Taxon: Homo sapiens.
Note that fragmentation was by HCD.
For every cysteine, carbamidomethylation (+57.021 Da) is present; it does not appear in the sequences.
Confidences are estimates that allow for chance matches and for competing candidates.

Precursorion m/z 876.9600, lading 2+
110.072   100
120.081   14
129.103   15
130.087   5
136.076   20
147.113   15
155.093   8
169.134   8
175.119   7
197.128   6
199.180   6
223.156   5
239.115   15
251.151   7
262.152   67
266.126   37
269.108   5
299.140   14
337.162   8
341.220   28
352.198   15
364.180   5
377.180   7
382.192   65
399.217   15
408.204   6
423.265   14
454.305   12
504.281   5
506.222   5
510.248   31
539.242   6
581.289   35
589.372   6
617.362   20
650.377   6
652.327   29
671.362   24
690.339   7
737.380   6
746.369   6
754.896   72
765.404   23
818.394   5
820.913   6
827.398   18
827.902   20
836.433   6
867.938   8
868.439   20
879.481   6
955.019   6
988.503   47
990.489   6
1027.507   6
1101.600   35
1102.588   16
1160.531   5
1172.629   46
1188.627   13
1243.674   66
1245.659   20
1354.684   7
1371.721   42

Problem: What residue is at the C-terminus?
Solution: Arginine, symbol R.

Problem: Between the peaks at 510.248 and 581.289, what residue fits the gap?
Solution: Measured gap 71.041 versus residue mass 71.037: a match to alanine (A).

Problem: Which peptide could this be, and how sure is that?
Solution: LMHQAALLGQALQ[+0.9840]DSR (98%)

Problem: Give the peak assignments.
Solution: y1 at 175.119, y2 at 262.152, y3 at 377.180, y4 at 506.222, y6 at 690.339, y7 at 818.394, y9 at 988.503, y10 at 1101.600, y11 at 1172.629, y12 at 1243.674, y13 at 1371.721, y14^2 at 754.896, b3 at 382.192, b4 at 510.248, b5 at 581.289, b6 at 652.327, b7 at 765.404, y13-17 at 1354.684, y14-17^2 at 746.369, b3-18 at 364.180, b14-18^2 at 737.380, prec-18^2 at 867.938, prec-17^2 at 868.439, internal-HQ at 266.126, internal-MH at 269.108, internal-HQA at 337.162, imm H at 110.072